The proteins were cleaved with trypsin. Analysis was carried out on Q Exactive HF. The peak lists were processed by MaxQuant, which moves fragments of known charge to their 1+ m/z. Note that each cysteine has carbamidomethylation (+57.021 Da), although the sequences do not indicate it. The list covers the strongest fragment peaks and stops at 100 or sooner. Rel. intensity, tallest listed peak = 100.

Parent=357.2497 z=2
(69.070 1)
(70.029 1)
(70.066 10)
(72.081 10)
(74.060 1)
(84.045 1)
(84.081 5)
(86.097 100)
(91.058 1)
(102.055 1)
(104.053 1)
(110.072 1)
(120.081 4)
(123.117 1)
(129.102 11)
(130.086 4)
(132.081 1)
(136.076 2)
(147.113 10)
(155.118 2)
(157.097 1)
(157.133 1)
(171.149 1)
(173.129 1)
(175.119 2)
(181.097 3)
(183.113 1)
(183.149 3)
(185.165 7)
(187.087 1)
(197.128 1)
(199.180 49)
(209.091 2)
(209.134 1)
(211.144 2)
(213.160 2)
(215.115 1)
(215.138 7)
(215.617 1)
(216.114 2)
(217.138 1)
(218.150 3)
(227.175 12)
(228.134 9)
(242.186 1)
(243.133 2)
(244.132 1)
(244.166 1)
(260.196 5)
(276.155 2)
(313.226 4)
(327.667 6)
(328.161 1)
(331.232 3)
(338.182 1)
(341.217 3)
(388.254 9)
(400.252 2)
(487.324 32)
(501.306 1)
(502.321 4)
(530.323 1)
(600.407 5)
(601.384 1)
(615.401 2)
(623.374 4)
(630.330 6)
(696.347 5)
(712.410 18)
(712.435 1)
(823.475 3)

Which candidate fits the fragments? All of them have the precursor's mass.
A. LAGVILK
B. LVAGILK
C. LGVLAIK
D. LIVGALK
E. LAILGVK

Choice D, LIVGALK. Matching b and y ions: 4 for A, 5 for B, 4 for C, 8 for D and 2 for E.

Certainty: firm
Fragment assignments:
- 147.113: y1+
- 260.196: y2+
- 331.232: y3+
- 388.254: y4+
- 487.324: y5+
- 244.166: y5++
- 600.407: y6+
- 227.175: b2+
- 129.102: y1-H2O+
- 130.086: y1-NH3+
- 242.186: y2-H2O+
- 199.180: a2+
- 157.097: VG internal
- 185.165: IV-CO internal
- 213.160: IV internal
- 228.134: VGA internal
- 341.217: IVGA internal
- 72.081: immonium V
- 84.081: immonium K-NH3
- 86.097: immonium L/I